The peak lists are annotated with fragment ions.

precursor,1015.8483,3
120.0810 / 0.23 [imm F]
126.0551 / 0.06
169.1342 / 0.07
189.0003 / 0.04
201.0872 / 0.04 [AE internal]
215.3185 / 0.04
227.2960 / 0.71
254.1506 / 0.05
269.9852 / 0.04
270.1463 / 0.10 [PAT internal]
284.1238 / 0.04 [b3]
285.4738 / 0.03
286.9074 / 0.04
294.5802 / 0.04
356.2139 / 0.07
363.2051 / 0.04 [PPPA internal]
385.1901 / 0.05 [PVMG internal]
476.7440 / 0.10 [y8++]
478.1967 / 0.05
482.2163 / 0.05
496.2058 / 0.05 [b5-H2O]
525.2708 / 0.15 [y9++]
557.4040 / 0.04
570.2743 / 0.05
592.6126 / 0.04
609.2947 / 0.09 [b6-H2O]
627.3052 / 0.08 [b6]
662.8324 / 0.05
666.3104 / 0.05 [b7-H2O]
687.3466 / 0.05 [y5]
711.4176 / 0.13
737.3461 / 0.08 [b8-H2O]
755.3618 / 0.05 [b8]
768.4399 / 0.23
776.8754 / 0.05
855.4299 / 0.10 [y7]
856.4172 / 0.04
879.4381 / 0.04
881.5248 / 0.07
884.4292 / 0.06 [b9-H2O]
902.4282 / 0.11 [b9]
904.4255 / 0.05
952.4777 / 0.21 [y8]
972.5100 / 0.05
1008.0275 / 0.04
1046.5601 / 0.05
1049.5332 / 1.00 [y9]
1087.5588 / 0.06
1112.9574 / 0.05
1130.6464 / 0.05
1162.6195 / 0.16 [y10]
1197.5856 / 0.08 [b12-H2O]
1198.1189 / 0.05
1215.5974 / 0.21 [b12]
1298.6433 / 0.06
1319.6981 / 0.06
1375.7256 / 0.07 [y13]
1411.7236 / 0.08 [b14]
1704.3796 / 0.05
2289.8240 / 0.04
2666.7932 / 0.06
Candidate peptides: {"EGPETIGAFIAEPVMGAGGVIPPPATYFEK": "90%"}
Mods: none; Chemical formula: C141H213N31O42S; Share of listed intensity explained: 55%; Cleavages seen: 12 of 29; Neutral mass: 3044.523 Da

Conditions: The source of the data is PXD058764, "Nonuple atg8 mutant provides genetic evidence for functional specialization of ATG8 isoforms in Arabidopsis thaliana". The analysed material came from Arabidopsis thaliana. Sample details: strain: Col-0; material: seedlings, 7-day-old; extract: streptavidin pull-down of biotinylated proteins, on-bead trypsin digest. The digesting enzyme was trypsin. MS2 spectra: HCD, acquired on Orbitrap Exploris 480.